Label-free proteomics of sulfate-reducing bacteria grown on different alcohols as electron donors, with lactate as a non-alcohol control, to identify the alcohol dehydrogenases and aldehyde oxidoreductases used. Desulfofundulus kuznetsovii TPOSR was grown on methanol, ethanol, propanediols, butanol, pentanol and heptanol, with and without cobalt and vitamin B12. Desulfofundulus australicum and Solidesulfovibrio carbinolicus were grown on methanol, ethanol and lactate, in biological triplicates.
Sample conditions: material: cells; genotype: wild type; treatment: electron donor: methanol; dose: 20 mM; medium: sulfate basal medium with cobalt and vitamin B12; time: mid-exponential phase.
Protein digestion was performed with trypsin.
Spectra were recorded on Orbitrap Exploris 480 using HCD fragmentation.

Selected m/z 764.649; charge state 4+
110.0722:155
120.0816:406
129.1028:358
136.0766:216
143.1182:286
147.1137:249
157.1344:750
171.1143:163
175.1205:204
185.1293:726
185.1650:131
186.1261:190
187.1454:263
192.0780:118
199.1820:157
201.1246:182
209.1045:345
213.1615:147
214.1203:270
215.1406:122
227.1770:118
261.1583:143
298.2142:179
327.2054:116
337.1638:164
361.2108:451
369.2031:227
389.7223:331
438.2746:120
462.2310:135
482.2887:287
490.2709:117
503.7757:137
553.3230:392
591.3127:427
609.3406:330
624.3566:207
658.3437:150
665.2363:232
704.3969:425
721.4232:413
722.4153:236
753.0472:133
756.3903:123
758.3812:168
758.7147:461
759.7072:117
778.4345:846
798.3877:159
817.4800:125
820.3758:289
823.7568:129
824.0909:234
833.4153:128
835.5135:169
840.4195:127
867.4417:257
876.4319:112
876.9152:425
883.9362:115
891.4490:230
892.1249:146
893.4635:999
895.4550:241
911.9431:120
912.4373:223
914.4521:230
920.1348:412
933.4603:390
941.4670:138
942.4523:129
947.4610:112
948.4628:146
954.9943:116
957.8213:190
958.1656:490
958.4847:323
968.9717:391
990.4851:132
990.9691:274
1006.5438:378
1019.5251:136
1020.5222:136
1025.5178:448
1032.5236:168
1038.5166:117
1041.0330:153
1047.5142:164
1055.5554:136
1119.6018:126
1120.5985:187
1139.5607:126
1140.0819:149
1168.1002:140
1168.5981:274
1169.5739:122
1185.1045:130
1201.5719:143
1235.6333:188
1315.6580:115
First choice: ALLSAMTGAMAHRGPDGEGLLIDGPAALGHR, 99%
Molecular formula: C130H215N41O40S2 | Theoretical neutral mass: 3054.5491 Da | Matched intensity: 50% | Backbone bonds with an ion: 19 of 30 | Protein match: asparagine synthase (glutamine-hydrolyzing) (asnB, A0A4P6HH42) | Position in protein: 23-53 | Precursor neutral mass: 3054.567 Da
Fragment annotation: immonium H 110.0722 | internal GL-CO 143.1182 | a2 157.1344 | internal GL 171.1143 | y1 175.1205 | b2 185.1293 | internal LL-CO 199.1820 | internal LS 201.1246 | internal AH 209.1045 | internal LL 227.1770 | b3 298.2142 | y7^2 361.2108 | y3 369.2031 | y8^2 389.7223 | b5-H2O 438.2746 | y4 482.2887 | y10^2 503.7757 | y5 553.3230 | y6 624.3566 | y7-NH3 704.3969 | y7 721.4232 | y8 778.4345 | y25^3 823.7568 | y25^3 iso1 824.0909 | y26^3 867.4417 | y9-NH3 876.4319 | b18^2 883.9362 | y9 893.4635 | b19^2 912.4373 | y28^3 920.1348 | b10 947.4610 | y29^3 957.8213 | b20^2 968.9717 | y10 1006.5438 | y20^2 1019.5251 | b21^2 1025.5178 | y22^2 1120.5985 | b23^2 1139.5607 | b24^2 1168.1002 | b24^2 iso1 1168.5981